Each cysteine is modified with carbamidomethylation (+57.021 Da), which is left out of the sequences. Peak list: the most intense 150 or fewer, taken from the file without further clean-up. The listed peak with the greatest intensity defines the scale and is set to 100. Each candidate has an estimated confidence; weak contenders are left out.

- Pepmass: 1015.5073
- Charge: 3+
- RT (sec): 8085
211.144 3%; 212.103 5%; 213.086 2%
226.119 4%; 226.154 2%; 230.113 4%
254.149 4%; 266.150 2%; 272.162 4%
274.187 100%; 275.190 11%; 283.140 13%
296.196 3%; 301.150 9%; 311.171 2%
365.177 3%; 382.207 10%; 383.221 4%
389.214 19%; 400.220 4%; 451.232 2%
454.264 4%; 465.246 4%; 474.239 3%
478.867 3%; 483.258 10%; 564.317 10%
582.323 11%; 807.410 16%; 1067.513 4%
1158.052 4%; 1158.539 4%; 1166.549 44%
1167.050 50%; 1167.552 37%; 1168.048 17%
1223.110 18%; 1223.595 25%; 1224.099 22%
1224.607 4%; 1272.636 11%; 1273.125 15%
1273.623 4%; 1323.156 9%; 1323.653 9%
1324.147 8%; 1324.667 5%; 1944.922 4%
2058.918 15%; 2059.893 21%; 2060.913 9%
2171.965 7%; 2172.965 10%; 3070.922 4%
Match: SIAQTVLPTFQSAFGLNAEFDRFDDVR (good)
Molecular formula: C137H206N36O43
Calculated monoisotopic mass: 3043.5039 Da
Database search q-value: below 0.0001
Protein match: Lipoxygenase (LOX9, I1KH67)
Organism: Glycine max
Observed mass: 3043.500 Da
What each peak is: 211.14 int LP, 212.10 int QT-H2O, 230.11 int QT, 254.15 b3-H2O, 272.16 b3, 274.19 y2, 275.19 y2 iso1, 283.14 int AQT-H2O, 301.15 int AQT, 382.21 b4-H2O, 389.21 y3, 400.22 b4, 474.24 int PTFQ, 483.26 b5-H2O, 582.32 b6-H2O, 807.41 y6, 1067.51 y18++, 1158.05 y20-NH3++, 1166.55 y20++, 1167.05 y20++ iso1, 1167.55 y20++ iso2, 1168.05 y20++ iso3, 1223.11 y21++, 1272.64 y22++, 1323.16 y23++, 1323.65 y23++ iso1, 1324.15 y23++ iso2

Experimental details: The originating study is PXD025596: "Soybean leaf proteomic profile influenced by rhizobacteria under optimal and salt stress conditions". The sample is from Glycine max. Conditions of this sample: material: leaf; setting: growth chamber, vermiculite; time: 28 days after planting. Cleavage enzyme: trypsin. Instrument | Q Exactive HF.